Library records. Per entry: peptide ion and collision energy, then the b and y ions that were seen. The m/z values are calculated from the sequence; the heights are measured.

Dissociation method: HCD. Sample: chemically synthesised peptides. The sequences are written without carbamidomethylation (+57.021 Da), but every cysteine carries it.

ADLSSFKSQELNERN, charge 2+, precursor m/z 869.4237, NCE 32
187.071=8 "b2" | 289.162=13 "y2" | 300.155=21 "b3" | 387.187=8 "b4" | 418.204=8 "y3" | 474.219=4 "b5" | 532.247=17 "y4" | 559.283=17 "y9²⁺" |
621.288=4 "b6" | 632.818=10 "y10²⁺" | 645.331=21 "y5" | 676.334=16 "y11²⁺" | 719.850=20 "y12²⁺" | 749.383=3 "b7" | 774.374=18 "y6" | 776.392=36 "y13²⁺" |
803.397=7 "b14²⁺" | 833.905=7 "y14²⁺" | 836.415=6 "b8" | 902.433=25 "y7" | 964.473=2 "b9" | 989.465=100 "y8" | 1093.516=3 "b10" | 1117.560=42 "y9" |
1206.600=2 "b11" | 1264.628=21 "y10" | 1320.643=1 "b12" | 1351.660=18 "y11" | 1438.692=12 "y12" | 1551.776=1 "y13"

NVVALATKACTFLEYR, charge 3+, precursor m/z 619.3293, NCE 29
175.119=12 "y1" | 214.119=45 "b2" | 313.187=21 "b3" | 338.182=12 "y2" | 384.224=9 "b4" | 467.225=5 "y3" | 580.309=7 "y4" | 594.298=12 "y9²⁺" |
644.821=18 "y10²⁺" | 680.340=32 "y11²⁺" | 727.377=5 "y5" | 736.882=41 "y12²⁺" | 772.401=72 "y13²⁺" | 821.935=100 "y14²⁺" | 828.425=11 "y6" | 871.469=5 "y15²⁺" |
988.456=12 "y7" | 1059.493=30 "y8" | 1187.588=10 "y9" | 1288.635=11 "y10"

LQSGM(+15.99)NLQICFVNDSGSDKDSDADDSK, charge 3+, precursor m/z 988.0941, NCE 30
147.113=9 "y1" | 234.145=96 "y2" | 242.150=100 "b2" | 349.172=36 "y3" | 464.199=18 "y4" | 535.236=43 "y5" | 647.282=12 "b6" | 737.295=22 "y7" |
760.366=16 "b7" | 778.303=16 "y15²⁺" | 852.322=15 "y8" | 981.387=64 "y18²⁺" | 1037.929=44 "y19²⁺" | 1101.958=18 "y20²⁺" | 1326.529=20 "y13" | 1441.556=13 "y14"

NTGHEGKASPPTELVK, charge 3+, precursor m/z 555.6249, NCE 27
147.113=29 "y1" | 216.098=22 "b2" | 246.181=6 "y2" | 273.119=3 "b3" | 359.265=6 "y3" | 362.672=2 "b7²⁺" | 392.234=100 "y7²⁺" | 398.191=14 "b8²⁺" |
410.178=5 "b4" | 435.750=11 "y8²⁺" | 441.707=29 "b9²⁺" | 490.233=17 "b10²⁺" | 539.221=7 "b5" | 563.827=10 "y11²⁺" | 589.356=5 "y5" | 596.242=3 "b6" |
628.348=4 "y12²⁺" | 653.805=13 "b13²⁺" | 686.408=52 "y6" | 696.878=17 "y13²⁺" | 710.347=21 "b14²⁺" | 724.337=11 "b7" | 725.388=58 "y14²⁺" | 759.881=15 "b15²⁺" |
775.912=9 "y15²⁺" | 783.461=68 "y7" | 795.374=6 "b8" | 870.493=17 "y8" | 882.406=23 "b9" | 941.530=12 "y9"

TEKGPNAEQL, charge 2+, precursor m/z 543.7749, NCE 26
132.102=30 "y1" | 231.098=56 "b2" | 260.160=58 "y2" | 349.677=7 "b7²⁺" | 359.193=8 "b3" | 389.203=9 "y3" | 414.198=51 "b8²⁺" | 416.214=8 "b4" |
460.240=6 "y4" | 478.228=70 "b9²⁺" | 493.251=3 "y9²⁺" | 513.267=4 "b5" | 627.310=29 "b6" | 671.336=10 "y6" | 698.347=46 "b7" | 728.357=22 "y7" |
827.389=100 "b8" | 856.452=64 "y8" | 955.448=44 "b9" | 985.495=6 "y9"

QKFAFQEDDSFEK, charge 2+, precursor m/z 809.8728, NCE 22
147.113=16 "y1" | 257.161=21 "b2" | 276.155=13 "y2" | 404.229=33 "b3" | 423.224=6 "y3" | 475.266=16 "b4" | 510.256=33 "y4" | 622.335=5 "b5" |
625.283=29 "y5" | 736.820=5 "b12²⁺" | 740.310=19 "y6" | 745.844=21 "y12²⁺" | 869.352=30 "y7" | 879.436=5 "b7" | 994.463=13 "b8" | 997.411=35 "y8" |
1109.490=12 "b9" | 1144.479=58 "y9" | 1215.516=56 "y10" | 1343.590=4 "b11" | 1362.585=100 "y11" | 1472.633=5 "b12"

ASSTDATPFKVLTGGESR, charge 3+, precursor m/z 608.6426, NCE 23
159.076=28 "b2" | 175.119=1 "y1" | 246.108=1 "b3" | 262.151=7 "y2" | 303.646=14 "y6²⁺" | 347.156=3 "b4" | 360.188=7 "y7²⁺" | 391.194=1 "y3" |
448.215=11 "y4" | 462.183=8 "b5" | 473.769=4 "y9²⁺" | 503.746=3 "b10²⁺" | 505.237=52 "y5" | 533.220=5 "b6" | 547.304=1 "y10²⁺" | 553.280=16 "b11²⁺" |
595.830=76 "y11²⁺" | 606.284=99 "y6" | 609.822=13 "b12²⁺" | 634.268=8 "b7" | 646.354=37 "y12²⁺" | 660.346=10 "b13²⁺" | 681.872=36 "y13²⁺" | 688.856=1 "b14²⁺" |
719.368=17 "y7" | 739.386=59 "y14²⁺" | 781.888=2 "b16²⁺" | 789.910=40 "y15²⁺" | 818.437=7 "y8" | 825.404=1 "b17²⁺" | 833.426=100 "y16²⁺" | 876.942=17 "y17²⁺" |
878.389=2 "b9" | 1006.484=3 "b10" | 1105.552=13 "b11" | 1190.653=1 "y11" | 1218.636=4 "b12"